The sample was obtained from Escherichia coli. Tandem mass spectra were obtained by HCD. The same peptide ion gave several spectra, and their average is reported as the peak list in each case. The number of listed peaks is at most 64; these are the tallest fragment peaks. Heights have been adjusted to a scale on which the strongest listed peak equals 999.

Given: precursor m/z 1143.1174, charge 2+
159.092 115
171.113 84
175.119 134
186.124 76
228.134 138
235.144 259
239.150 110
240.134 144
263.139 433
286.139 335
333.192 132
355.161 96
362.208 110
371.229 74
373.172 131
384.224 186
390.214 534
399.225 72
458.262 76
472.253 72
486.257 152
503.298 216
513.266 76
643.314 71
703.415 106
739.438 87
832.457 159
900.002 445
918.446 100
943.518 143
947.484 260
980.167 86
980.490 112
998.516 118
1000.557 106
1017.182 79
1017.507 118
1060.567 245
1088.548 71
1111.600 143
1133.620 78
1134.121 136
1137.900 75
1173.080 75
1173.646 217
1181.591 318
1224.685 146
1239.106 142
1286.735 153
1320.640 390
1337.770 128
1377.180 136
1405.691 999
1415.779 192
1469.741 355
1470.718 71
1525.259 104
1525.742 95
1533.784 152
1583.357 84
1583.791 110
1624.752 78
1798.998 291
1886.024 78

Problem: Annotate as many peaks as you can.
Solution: {"y2": 333.192, "y3": 390.214, "y4": 503.298, "y6": 703.415, "y7": 832.457, "y8": 947.484, "y9": 1060.567, "y10": 1173.646, "y11": 1286.735, "y12": 1415.779, "y17(2+)": 1000.557, "b2": 171.113, "b3": 286.139, "b4": 399.225, "b5": 486.257, "a4": 371.229, "a5": 458.262, "precursor-18(2+)": 1134.121, "W immonium": 159.092}

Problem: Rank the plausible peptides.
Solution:
1. GLDLSPTK[Carboxymethyl]ELLIDESLIGWK - almost certain